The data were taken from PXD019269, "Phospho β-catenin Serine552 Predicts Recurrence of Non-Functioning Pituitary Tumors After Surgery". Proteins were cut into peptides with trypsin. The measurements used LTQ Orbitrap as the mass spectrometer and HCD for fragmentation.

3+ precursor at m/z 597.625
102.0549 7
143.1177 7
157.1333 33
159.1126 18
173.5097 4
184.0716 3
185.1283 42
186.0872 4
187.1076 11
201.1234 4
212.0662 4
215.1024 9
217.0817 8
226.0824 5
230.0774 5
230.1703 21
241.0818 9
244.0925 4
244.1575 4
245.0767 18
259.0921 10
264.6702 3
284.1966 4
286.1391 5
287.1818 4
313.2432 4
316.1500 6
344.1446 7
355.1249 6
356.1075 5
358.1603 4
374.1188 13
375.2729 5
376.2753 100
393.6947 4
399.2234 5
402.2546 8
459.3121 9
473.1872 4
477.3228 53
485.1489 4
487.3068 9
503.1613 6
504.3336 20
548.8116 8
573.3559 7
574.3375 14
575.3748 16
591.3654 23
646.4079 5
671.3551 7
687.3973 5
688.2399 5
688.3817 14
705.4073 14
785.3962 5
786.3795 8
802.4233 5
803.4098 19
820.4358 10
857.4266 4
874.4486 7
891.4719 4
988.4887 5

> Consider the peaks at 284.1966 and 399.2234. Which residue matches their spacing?
Difference 115.0268, in line with aspartate (D) (residue mass 115.0269).

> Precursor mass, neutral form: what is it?
In daltons, 1789.853, from (m/z − 1.00728) × 3.

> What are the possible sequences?
LAVDEEENADNNTK[+229.1629], probability 0.99

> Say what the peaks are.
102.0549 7 immonium E
143.1177 7 unknown
157.1333 33 a2
159.1126 18 unknown
173.5097 4 unknown
184.0716 3 unknown
185.1283 42 b2
186.0872 4 int(NA)
187.1076 11 int(VD-CO)
201.1234 4 unknown
212.0662 4 unknown
215.1024 9 int(VD)
217.0817 8 int(DE-CO)
226.0824 5 int(EN-H2O)
230.0774 5 int(DN)
230.1703 21 cleaved tag
241.0818 9 int(EE-H2O)
244.0925 4 int(EN)
244.1575 4 unknown
245.0767 18 int(DE)
259.0921 10 int(EE)
264.6702 3 unknown
284.1966 4 b3
286.1391 5 int(AVD)
287.1818 4 y3-H2O++
313.2432 4 unknown
316.1500 6 unknown
344.1446 7 int(VDE)
355.1249 6 unknown
356.1075 5 int(DEE-H2O)
358.1603 4 unknown
374.1188 13 int(DEE)
375.2729 5 unknown
376.2753 100 y1
393.6947 4 unknown
399.2234 5 b4
402.2546 8 unknown
459.3121 9 y2-H2O
473.1872 4 int(VDEE)
477.3228 53 y2
485.1489 4 unknown
487.3068 9 unknown
503.1613 6 int(DEEE)
504.3336 20 unknown
548.8116 8 unknown
573.3559 7 y3-H2O
574.3375 14 y3-NH3
575.3748 16 unknown
591.3654 23 y3
646.4079 5 unknown
671.3551 7 unknown
687.3973 5 y4-H2O
688.2399 5 unknown
688.3817 14 y4-NH3
705.4073 14 y4
785.3962 5 unknown
786.3795 8 unknown
802.4233 5 y5-H2O
803.4098 19 y5-NH3
820.4358 10 y5
857.4266 4 unknown
874.4486 7 y6-NH3
891.4719 4 y6
988.4887 5 y7-NH3